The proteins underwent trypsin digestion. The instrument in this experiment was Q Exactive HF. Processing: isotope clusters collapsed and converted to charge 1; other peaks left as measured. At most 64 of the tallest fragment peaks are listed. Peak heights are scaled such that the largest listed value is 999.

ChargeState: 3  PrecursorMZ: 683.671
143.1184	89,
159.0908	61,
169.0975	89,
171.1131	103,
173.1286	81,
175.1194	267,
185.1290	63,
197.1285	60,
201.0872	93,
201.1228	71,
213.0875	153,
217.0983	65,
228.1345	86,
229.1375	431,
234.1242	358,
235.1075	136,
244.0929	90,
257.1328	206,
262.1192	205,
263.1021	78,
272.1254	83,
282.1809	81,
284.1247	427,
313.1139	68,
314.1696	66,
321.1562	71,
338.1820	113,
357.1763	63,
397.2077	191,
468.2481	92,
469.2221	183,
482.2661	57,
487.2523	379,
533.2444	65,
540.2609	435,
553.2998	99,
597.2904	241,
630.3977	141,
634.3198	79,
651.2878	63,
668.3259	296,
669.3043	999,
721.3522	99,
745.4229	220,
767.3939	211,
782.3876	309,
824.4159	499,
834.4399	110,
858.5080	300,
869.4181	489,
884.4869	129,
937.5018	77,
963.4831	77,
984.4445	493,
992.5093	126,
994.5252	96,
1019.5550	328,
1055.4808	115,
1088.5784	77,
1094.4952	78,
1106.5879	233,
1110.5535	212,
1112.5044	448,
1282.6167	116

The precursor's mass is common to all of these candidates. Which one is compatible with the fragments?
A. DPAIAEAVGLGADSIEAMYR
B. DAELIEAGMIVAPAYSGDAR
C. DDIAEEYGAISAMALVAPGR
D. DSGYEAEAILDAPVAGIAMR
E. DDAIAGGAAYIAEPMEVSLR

Candidate A, DPAIAEAVGLGADSIEAMYR. Ion matches (b and y): 21 for A, 1 for B, 1 for C, 1 for D and 2 for E.

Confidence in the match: 0.99
Identified fragments:
143.1184	internal-AV-CO
169.0975	internal-PA
171.1131	internal-AV
173.1286	internal-SI-CO
175.1194	y1
185.1290	internal-AI
201.0872	internal-AE
201.1228	internal-SI
213.0875	b2
228.1345	internal-AVG
244.0929	internal-GAD
262.1192	y4-NH3^2+
272.1254	internal-AEA
282.1809	internal-PAI
284.1247	b3
314.1696	internal-IAE
321.1562	y2-NH3
338.1820	y2
357.1763	internal-EAVG
397.2077	b4
468.2481	b5
469.2221	y3
540.2609	y4
553.2998	internal-PAIAEA
597.2904	b6
651.2878	y5-H2O
668.3259	b7
669.3043	y5
767.3939	b8
782.3876	y6
824.4159	b9
869.4181	y7
937.5018	b10
984.4445	y8
994.5252	b11
1055.4808	y9
1094.4952	y10-H2O
1112.5044	y10
1282.6167	y12